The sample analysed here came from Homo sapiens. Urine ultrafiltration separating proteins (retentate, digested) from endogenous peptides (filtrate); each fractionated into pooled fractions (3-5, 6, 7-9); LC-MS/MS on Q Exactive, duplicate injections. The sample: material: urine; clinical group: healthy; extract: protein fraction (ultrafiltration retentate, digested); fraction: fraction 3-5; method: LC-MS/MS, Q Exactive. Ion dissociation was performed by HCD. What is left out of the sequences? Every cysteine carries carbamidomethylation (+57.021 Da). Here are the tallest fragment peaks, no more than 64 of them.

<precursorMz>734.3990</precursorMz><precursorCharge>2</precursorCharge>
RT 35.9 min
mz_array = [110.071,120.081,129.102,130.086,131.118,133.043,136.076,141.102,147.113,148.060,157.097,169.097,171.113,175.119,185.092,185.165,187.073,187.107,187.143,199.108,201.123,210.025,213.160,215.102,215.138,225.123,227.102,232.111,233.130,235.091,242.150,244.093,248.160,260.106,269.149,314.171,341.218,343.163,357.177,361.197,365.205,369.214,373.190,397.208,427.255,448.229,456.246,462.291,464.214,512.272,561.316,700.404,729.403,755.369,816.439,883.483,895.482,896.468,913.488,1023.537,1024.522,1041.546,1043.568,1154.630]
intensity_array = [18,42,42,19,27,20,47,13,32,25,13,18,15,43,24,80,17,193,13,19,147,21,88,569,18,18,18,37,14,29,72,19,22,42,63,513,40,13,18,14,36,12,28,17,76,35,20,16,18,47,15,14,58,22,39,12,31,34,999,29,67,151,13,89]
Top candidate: DVVLQPSPALSWR
Assignment confidence: very high, 99%
Other candidates: none close
Modified residues: none; Bonds covered: 10 of 12; Species: Homo sapiens; Measured neutral mass: 1466.783 Da; Order taken from the database: D1-V2, P8-A9
Peak assignments:
141.10	internal-PA-CO
157.10	internal-PS-CO
169.10	internal-PA
175.12	y1
185.09	internal-PS
185.17	internal-VL-CO
187.11	a2
201.12	internal-LS
213.16	internal-VL
215.10	b2
242.15	internal-LQ
314.17	b3
341.22	internal-VLQ
361.20	y2
365.21	y6 2+
369.21	internal-SPAL
427.26	b4
448.23	y3
512.27	y9-H2O 2+
561.32	y4
729.40	y6
816.44	y7
895.48	y8-H2O
896.47	y8-NH3
913.49	y8
1023.54	y9-H2O
1024.52	y9-NH3
1041.55	y9
1154.63	y10